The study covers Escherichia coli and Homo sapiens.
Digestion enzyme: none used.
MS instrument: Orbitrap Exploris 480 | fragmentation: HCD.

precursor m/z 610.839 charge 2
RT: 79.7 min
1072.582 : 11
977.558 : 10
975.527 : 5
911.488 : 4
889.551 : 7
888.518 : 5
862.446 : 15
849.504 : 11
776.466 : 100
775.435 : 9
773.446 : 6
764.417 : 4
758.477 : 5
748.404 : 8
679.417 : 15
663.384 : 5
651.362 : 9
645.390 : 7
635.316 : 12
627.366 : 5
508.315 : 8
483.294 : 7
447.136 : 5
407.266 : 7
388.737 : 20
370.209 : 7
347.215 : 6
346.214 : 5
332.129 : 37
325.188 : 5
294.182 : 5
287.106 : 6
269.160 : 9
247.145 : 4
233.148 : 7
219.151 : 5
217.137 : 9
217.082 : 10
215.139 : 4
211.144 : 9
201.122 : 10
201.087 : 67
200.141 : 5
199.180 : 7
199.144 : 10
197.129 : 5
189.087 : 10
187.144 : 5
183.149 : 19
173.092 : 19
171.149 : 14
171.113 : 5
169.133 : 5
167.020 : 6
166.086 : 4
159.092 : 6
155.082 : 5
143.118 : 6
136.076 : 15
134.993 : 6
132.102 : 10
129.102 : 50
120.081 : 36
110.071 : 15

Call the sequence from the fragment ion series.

The neutral mass is 1219.663 Da for the 2+ precursor at m/z 610.839.

y ions in order from the C-terminus, measured from water plus a proton (19.018):
y1 132.102: +113.084 = L/I
y2 269.160: +137.058 = H
y3 370.209: +101.049 = T
y4 483.294: +113.085 = L/I
y6 679.417: +196.123 = a gap consistent with P + V
y7 776.466: +97.049 = P
y8 889.551: +113.085 = L/I
MH+ minus the last y ion: 331.12 = an unresolved gap

b ions, from the N-terminus, starting at a proton (1.007):
b2 201.087: +200.080 = a gap consistent with A + E, or C + P
b3 332.129: +131.042 = M

So far the sequence reads [200.080 Da]MLP[196.123 Da]LTHL, with masses in place of the unread parts. L stands for leucine or isoleucine, which have the same mass.

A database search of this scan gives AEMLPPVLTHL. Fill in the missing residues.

AE weighs 200.080, for the gap of 200.080.
PV weighs 196.121, for the gap of 196.123.
Its calculated mass is 1219.663 Da, and the precursor gives 1219.663.

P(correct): 99%
Peak assignments:
y7: 776.47
b2: 201.09
b3: 332.13
y7++: 388.74
a2: 173.09
internal-LP-CO: 183.15
H immonium: 110.07
y6: 679.42
y1: 132.10
y2: 269.16
internal-LP: 211.14
internal-PPVLT: 508.32
internal-LPPV: 407.27
y8: 889.55
y3: 370.21
y4: 483.29
internal-PV: 197.13
internal-PPV: 294.18
internal-LT-CO: 187.14
internal-PV-CO: 169.13
internal-LT: 215.14